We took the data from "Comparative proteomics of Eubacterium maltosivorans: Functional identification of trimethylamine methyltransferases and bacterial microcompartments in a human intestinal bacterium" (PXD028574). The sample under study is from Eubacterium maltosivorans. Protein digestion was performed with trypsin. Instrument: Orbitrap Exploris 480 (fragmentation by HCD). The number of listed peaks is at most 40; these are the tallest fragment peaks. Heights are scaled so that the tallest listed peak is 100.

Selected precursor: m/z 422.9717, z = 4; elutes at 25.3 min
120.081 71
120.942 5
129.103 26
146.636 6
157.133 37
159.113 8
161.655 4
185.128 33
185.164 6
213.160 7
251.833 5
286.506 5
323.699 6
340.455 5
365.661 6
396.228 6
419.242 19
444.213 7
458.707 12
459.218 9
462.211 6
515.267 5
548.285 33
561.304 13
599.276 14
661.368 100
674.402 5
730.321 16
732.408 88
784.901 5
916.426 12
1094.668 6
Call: FADKVIVSVMHEEGK (0.90)
Formula: C75H121N19O23S; Precursor mass error: -1.6 ppm; Intensity explained: 31%; Cleavages seen: 5 of 14; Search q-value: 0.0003; Organism: Eubacterium maltosivorans; Order not fixed by the main ion series: F1-V5, I6-V7, S8-V9, E12-K15
Interpreted peaks: 120.081 = immonium F, 129.103 = y1-H2O+, 365.661 = y6++, 444.213 = y4-H2O+, 458.707 = y8++, 462.211 = y4+, 561.304 = b5+, 599.276 = y5+, 730.321 = y6+, 916.426 = y8+